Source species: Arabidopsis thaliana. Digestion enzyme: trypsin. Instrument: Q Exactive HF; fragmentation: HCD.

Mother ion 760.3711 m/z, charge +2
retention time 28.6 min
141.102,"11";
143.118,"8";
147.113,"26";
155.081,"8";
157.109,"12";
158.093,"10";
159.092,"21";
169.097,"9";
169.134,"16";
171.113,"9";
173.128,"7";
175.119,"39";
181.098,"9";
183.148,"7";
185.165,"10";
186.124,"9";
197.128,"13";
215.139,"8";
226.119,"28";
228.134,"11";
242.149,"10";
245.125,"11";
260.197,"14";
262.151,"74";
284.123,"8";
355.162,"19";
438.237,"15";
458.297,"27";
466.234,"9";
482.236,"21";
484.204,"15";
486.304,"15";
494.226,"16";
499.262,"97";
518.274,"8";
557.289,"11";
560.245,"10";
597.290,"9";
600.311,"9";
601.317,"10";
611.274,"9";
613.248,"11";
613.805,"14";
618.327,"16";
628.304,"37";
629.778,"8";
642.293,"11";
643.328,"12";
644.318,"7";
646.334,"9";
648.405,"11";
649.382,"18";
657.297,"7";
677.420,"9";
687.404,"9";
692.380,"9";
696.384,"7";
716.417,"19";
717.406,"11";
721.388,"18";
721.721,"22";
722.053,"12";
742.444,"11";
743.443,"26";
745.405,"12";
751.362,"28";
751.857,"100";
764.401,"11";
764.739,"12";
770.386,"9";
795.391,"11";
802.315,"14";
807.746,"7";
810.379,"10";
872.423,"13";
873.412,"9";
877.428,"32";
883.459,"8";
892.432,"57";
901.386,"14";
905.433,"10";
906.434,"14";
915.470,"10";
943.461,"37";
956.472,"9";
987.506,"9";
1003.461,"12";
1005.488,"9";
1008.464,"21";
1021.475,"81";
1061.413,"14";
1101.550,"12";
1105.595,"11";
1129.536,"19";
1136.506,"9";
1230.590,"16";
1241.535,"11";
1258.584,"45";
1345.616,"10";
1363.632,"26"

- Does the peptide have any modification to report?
  None.

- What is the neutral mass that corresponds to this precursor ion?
  Taking the proton mass 1.00728 off the m/z and then multiplying by 2 gives 1518.728 Da.

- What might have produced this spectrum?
  RGGIDEPFAWESR (high)

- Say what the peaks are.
  143.12 [int. GI-CO]; 157.11 [y1-H2O]; 158.09 [y1-NH3]; 159.09 [imm W]; 171.11 [int. GI]; 175.12 [y1]; 228.13 [int. GGI]; 245.13 [y2-NH3]; 262.15 [y2]; 482.24 [b5-NH3]; 499.26 [b5]; 560.25 [y4-NH3]; 600.31 [a6]; 611.27 [b6-NH3]; 628.30 [b6]; 751.36 [precursor-H2O++]; 751.86 [precursor-NH3++]; 872.42 [b8]; 892.43 [y7]; 915.47 [a9]; 943.46 [b9]; 1003.46 [y8-H2O]; 1021.48 [y8]; 1101.55 [a10]; 1129.54 [b10]; 1136.51 [y9]; 1230.59 [a11]; 1258.58 [b11]; 1345.62 [b12]; 1363.63 [y12]

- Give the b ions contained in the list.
  b5, b6, b8, b9, b10, b11 and b12.

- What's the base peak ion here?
  m/z 751.857: precursor-NH3++, the whole peptide after loss of ammonia.